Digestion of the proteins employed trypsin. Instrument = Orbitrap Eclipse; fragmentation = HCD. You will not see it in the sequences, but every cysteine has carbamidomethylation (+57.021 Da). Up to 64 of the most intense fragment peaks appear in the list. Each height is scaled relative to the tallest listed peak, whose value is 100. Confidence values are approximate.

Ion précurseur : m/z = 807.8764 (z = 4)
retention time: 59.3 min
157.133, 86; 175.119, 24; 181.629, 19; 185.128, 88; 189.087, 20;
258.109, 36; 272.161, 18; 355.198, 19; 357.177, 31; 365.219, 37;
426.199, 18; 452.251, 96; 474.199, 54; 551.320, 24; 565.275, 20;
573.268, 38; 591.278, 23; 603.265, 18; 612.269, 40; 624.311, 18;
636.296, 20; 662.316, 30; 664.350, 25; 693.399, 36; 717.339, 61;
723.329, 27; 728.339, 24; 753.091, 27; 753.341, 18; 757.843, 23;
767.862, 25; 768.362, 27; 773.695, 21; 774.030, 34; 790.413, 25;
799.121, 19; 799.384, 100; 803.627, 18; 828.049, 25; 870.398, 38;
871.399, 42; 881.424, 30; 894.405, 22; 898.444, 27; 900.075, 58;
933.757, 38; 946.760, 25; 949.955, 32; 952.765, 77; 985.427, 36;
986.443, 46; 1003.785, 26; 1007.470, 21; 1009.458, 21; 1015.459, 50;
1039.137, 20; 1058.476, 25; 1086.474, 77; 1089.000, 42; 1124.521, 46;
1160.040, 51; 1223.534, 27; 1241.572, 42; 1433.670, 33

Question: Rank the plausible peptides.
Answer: LASTGTSEYAAYDHNITPLHTDFSGSSTER (prob. 0.99)

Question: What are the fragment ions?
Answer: 175.119 [y1+]; 636.296 [y6+]; 723.329 [y7+]; 870.398 [y8+]; 985.427 [y9+]; 1086.474 [y10+]; 1223.534 [y11+]; 612.269 [y11++]; 1433.670 [y13+]; 717.339 [y13++]; 767.862 [y14++]; 881.424 [y16++]; 949.955 [y17++]; 1007.470 [y18++]; 1089.000 [y19++]; 1124.521 [y20++]; 1160.040 [y21++]; 773.695 [y21+++]; 1241.572 [y22++]; 828.049 [y22+++]; 900.075 [y24+++]; 933.757 [y25+++]; 952.765 [y26+++]; 986.443 [y27+++]; 1015.459 [y28+++]; 1039.137 [y29+++]; 185.128 [b2+]; 272.161 [b3+]; 603.265 [y11-H2O++]; 355.198 [b4-H2O+]; 157.133 [a2+]; 189.087 [internal ST]; 768.362 [y14++ 13C]; 774.030 [y21+++ 13C]; 871.399 [y8+ 13C]

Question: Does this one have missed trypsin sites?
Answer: Count: 0.

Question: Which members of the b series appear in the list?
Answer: b2 and b3.

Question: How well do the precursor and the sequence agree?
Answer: Using the theoretical m/z of 807.8734, one obtains an error of +3.8 ppm.